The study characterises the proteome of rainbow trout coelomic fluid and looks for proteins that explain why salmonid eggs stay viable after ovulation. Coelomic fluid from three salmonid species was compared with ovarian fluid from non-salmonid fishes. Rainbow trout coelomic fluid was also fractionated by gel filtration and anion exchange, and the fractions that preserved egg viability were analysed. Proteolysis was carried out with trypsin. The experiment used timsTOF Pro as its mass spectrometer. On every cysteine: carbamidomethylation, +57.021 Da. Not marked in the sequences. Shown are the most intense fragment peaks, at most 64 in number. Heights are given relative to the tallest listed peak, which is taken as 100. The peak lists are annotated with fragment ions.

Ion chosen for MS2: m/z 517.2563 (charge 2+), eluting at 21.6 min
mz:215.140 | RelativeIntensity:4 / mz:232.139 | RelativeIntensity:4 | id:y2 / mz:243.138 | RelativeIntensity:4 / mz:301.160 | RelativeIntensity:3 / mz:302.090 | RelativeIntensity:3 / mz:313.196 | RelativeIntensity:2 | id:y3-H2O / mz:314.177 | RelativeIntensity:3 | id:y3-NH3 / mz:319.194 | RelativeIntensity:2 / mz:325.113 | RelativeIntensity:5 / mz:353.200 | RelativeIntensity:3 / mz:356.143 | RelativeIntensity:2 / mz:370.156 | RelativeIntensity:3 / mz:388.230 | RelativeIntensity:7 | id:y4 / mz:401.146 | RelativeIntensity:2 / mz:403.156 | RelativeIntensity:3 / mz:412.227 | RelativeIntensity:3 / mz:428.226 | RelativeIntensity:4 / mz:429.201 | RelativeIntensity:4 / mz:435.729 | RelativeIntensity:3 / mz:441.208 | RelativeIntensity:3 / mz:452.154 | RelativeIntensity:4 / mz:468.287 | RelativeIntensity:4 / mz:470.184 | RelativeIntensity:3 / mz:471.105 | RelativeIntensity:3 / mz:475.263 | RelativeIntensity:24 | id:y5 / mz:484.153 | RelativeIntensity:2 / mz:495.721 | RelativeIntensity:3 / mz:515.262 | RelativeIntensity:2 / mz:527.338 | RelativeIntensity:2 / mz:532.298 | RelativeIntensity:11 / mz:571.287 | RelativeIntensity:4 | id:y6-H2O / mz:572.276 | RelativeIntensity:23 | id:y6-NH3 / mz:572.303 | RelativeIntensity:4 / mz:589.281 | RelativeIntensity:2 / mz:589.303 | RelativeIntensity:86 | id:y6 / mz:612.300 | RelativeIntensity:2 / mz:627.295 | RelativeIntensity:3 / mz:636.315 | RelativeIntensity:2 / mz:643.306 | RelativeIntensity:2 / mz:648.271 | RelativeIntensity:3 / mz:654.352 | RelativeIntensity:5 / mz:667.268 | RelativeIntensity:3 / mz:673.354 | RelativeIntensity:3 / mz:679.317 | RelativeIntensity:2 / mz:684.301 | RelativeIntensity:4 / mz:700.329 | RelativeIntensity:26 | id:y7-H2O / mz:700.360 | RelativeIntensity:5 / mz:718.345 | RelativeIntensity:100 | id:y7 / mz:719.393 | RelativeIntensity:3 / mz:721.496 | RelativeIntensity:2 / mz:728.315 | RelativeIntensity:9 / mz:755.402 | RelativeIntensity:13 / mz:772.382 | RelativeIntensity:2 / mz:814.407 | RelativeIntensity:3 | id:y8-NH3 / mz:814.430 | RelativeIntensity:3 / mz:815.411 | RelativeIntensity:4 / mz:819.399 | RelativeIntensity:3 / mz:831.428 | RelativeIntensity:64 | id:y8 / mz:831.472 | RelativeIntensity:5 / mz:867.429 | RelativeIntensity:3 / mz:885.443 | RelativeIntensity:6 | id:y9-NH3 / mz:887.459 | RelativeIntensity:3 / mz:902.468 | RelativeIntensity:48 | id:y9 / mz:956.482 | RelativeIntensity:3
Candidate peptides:
* MALENSGVGR [confident]
Modifications: none
Molecular formula: C41H72N14O15S
Calculated mass: 1032.5022 Da
Share of listed intensity explained: 69%
Order taken from the database: G7-V8, G9-R10